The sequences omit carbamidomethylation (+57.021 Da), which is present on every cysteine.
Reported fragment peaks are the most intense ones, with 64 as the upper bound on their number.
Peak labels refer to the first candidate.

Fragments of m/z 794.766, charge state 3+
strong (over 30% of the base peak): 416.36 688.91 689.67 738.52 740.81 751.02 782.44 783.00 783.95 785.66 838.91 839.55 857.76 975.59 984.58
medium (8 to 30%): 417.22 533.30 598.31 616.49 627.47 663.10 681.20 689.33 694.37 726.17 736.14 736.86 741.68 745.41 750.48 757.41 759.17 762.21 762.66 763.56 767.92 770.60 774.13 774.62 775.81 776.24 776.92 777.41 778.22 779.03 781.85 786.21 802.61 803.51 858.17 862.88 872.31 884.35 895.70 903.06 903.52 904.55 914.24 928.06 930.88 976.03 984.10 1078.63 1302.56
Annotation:
416.36	y4
616.49	y6 +SL
745.41	y7 +E
802.61	y8 +G
903.52	y9 +T
1302.56	y13
759.17	y15^2 +VD
1078.63	y21^2
757.41	y22^3 +L
738.52	b7
740.81	b14^2
884.35	b17^2 +TGE
984.10	b19^2 +SL
598.31	y6-H2O
Rank 1: LLEGDPLKVDQSALTGESLPATK
Probability correct: 90%
Not ruled out: nothing close
Monoisotopic mass: 2381.2690 Da | Cleavages seen: 10 of 22 | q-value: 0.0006 | Order taken from the database: E3-L7, V9-D10, Q11-L14, S18-L19, P20-K23

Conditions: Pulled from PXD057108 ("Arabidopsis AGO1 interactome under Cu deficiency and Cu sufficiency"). Derived from Arabidopsis thaliana. Sample details: strain: Col-0; material: seedlings; time: 12 days growth; extract: Strep-Tactin affinity purification of TST-AGO1 complexes. Peptides were produced with trypsin as the protease. Mass spectrometer: Orbitrap Fusion. Fragmentation method: CID. Low-resolution MS/MS; allow 0.5 m/z on fragment masses.